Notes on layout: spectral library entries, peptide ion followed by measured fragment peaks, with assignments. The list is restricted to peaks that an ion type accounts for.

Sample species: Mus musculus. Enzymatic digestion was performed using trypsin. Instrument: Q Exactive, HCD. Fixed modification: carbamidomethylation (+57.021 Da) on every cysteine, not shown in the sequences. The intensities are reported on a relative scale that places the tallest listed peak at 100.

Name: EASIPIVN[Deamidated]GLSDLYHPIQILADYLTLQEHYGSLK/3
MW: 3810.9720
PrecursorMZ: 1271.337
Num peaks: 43
270.109 51 b3-H2O+
288.120 35 b3+
310.213 12 internal PIV
373.209 13 a4+
383.193 28 b4-H2O+
401.204 7 b4+
404.251 5 y4+
425.240 13 internal PIVN[Deamidated]
480.245 4 b5-H2O+
498.259 3 b5+
567.314 8 y5+
593.331 5 b6-H2O+
595.348 4 internal PIVN[Deamidated]GL
692.399 5 b7-H2O+
704.374 9 y6+
833.415 7 y7+
961.473 12 y8+
996.531 3 y17++
1074.560 9 y9+
1101.599 7 y19++
1161.117 4 y20-H2O++
1170.116 8 y20++
1175.611 19 y10+
1251.655 4 y21++
1288.687 8 y11+
1308.204 7 y22++
1409.225 9 y24++
1451.756 17 y12+
1465.768 5 y25++
1494.282 39 y26++
1542.790 6 y27-H2O++
1551.796 46 y27++
1566.781 8 y13+
1592.329 4 y28-H2O++
1601.329 27 y28++
1637.822 11 y14+
1657.878 7 y29++
1697.391 15 y30-H2O++
1706.397 100 y30++
1750.901 8 y15+
1863.973 4 y16+
2202.197 16 y19+
2339.237 4 y20+
Confidence in the match: near certain

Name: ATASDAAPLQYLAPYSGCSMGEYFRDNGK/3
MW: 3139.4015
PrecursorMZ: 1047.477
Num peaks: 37
226.119 12 b3-H2O+
274.103 9 internal ASD
318.178 6 y3+
331.161 2 b4+
339.204 13 internal PLQ
345.142 6 internal ASDA
375.153 3 internal TASD
416.179 6 y4-NH3+
428.180 10 b5-H2O+
446.189 5 b5+
499.216 21 b6-H2O+
502.269 9 internal PLQY
517.224 9 b6+
543.250 5 y9++
570.254 23 b7-H2O+
588.264 10 b7+
615.355 9 internal PLQYL
686.389 19 internal PLQYLA
736.372 2 y6+
899.437 6 y7+
934.390 23 y16++
934.896 29 y16++ isotope
969.917 16 y17++
1026.450 6 y18++
1026.949 9 y18++ isotope
1107.985 11 y19++
1172.017 6 y20++
1268.569 5 y22-NH3++
1277.091 100 y22++
1312.610 21 y23++
1348.130 6 y24++
1405.628 5 y25++
1449.162 6 y26++
1484.689 3 y27++
1520.638 2 y13+
1867.786 31 y16+
1938.829 16 y17+
Confidence in the match: near certain

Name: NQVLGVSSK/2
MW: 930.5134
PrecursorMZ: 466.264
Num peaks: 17
72.082 38 immonium V
84.045 25 immonium Q-NH3
84.082 26 immonium K-NH3
86.097 100 immonium L/I
87.056 17 a1+
101.072 8 immonium Q
129.103 32 y1-H2O+
130.087 12 y1-NH3+
147.113 23 y1+
226.083 16 b2-NH3+
243.110 38 b2+
321.178 16 y3+
342.178 14 b3+
400.237 7 y8-H2O++
477.268 25 y5+
590.352 35 y6+
689.419 21 y7+
Confidence in the match: near certain

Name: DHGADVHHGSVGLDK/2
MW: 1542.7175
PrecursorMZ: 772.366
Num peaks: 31
110.072 6 immonium H
129.103 8 y1-H2O+
147.113 9 y1+
225.098 19 a2+
253.094 94 b2+
262.140 20 y2+
310.115 20 b3+
381.153 12 b4+
432.246 28 y4+
478.167 8 b5-H2O+
496.182 20 b5+
585.258 23 b12++
595.245 30 b6+
641.800 23 b13++
646.326 30 y13++
675.372 44 y7+
699.312 40 b14++
705.848 7 y14-H2O++
706.346 8 y14-NH3++
714.853 100 y14++
732.307 8 b7+
763.365 84 precursor-H2O++
763.854 44 precursor-NH3++
812.425 33 y8+
869.364 8 b8+
949.480 30 y9+
1048.547 21 y10+
1169.507 8 b12+
1234.615 10 y12+
1273.625 8 y13-H2O+
1291.651 50 y13+
Confidence in the match: near certain

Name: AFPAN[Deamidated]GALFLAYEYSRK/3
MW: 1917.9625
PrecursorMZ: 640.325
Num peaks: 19
136.076 57 immonium Y
147.113 45 y1+
191.118 97 a2+
244.093 21 internal AN[Deamidated]G
423.215 42 y6++
525.267 38 internal PAN[Deamidated]GAL
553.312 34 y4+
567.628 81 y15+++
636.341 19 y10-H2O++
682.351 44 y5+
709.381 48 y12++
766.890 56 y13++
802.409 49 y14++
845.418 100 y6+
850.938 65 y15++
916.455 84 y7+
1003.537 33 b10+
1029.537 41 y8+
1176.606 36 y9+
Confidence in the match: very likely

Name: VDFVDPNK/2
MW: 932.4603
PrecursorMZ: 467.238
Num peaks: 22
70.066 29 immonium P
72.082 100 immonium V
84.082 7 immonium K-NH3
88.040 6 immonium D
120.081 35 immonium F
129.103 15 y1-H2O+
130.087 6 y1-NH3+
147.113 10 y1+
185.092 5 internal DP-CO
187.108 23 a2+
212.103 8 internal PN
213.088 3 internal DP
215.103 29 b2+
261.156 3 y2+
341.182 3 y3-NH3+
358.210 52 y3+
360.194 5 y6++
362.172 8 b3+
473.237 16 y4+
572.308 13 y5+
719.376 12 y6+
834.396 6 y7+
Confidence in the match: near certain